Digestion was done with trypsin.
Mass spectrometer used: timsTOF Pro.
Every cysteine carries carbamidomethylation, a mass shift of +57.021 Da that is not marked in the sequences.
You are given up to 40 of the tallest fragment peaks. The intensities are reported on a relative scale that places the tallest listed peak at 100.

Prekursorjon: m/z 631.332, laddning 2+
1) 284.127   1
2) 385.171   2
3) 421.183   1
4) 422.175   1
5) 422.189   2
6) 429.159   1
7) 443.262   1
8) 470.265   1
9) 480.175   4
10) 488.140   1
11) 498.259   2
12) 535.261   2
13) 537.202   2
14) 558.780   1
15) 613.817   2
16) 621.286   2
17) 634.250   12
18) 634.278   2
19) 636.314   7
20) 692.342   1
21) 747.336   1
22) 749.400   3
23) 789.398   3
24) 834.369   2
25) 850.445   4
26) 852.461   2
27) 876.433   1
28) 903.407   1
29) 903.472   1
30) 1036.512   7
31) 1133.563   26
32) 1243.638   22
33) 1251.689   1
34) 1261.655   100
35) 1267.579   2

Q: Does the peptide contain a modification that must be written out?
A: Nope.

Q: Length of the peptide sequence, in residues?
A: It has 11 residues.

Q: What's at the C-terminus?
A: That is arginine (R).

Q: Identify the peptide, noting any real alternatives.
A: KPGETLTLSCR (confident, 99%)

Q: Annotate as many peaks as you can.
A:
385.171  internal-PGET
498.259  internal-PGETL
535.261  y4
636.314  y5
749.400  y6
850.445  y7
1036.512  y9
1133.563  y10
1261.655  parent

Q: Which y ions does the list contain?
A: y4, y5, y6, y7, y9 and y10.

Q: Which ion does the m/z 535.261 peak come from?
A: Assignment for m/z 535.261: y4, i.e. the last 4 residues (LSCR), charge 1+.